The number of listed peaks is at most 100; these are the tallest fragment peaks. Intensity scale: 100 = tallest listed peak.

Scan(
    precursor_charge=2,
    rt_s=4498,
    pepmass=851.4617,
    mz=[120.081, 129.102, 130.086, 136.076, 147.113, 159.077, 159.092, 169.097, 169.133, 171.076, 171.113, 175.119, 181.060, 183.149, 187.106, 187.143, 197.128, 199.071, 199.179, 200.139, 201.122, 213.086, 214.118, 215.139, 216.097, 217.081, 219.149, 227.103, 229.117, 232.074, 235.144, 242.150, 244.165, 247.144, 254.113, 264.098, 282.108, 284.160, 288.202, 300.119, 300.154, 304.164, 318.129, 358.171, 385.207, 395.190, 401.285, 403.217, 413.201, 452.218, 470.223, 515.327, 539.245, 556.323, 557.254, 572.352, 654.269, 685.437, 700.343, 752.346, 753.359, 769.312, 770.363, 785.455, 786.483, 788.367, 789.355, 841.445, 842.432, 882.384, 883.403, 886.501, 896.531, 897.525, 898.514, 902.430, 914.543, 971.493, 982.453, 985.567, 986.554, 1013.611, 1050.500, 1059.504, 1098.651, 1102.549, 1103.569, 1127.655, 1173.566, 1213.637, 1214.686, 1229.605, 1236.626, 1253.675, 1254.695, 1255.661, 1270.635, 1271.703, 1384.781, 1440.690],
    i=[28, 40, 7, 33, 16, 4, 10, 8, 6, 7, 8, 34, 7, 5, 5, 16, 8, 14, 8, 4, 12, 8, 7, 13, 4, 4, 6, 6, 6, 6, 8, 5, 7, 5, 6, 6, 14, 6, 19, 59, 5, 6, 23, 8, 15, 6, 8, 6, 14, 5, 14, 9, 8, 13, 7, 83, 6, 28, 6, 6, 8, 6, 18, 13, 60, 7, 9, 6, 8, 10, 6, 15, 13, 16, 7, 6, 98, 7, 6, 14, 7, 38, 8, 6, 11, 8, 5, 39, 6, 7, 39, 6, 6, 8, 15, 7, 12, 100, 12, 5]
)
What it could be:
- ESTLGSNVQTIGNILR - 99%
PTMs: none; Formula: C71H124N22O26; Calculated mass: 1700.9057 Da; Precursor mass error: +1.8 ppm; Bond coverage: 14 of 15
Identified fragments: 1271.703 y12, 914.543 y8, 572.352 y5, 786.483 y7, 300.119 b3-H2O, 1214.686 y11, 1127.655 y10, 1013.611 y9, 175.119 y1, 685.437 y6, 318.129 b3, 288.202 y2, 770.363 b8-H2O, 187.143 internal TL-CO, 897.525 y8-NH3, 1254.695 y12-NH3, 413.201 b4-H2O, 199.071 b2-H2O, 470.223 b5-H2O, 896.531 y8-H2O, 215.139 internal TL, 1384.781 y13, 515.327 y4, 358.171 internal GSNV, 171.113 internal LG, 197.128 internal TL-H2O, 401.285 y3, 214.118 internal NV, 557.254 b6-H2O, 788.367 b8, 217.081 b2

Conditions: Sample origin: Nasonia vitripennis. The sample was digested using trypsin. Measurements were performed with Q Exactive HF as the instrument.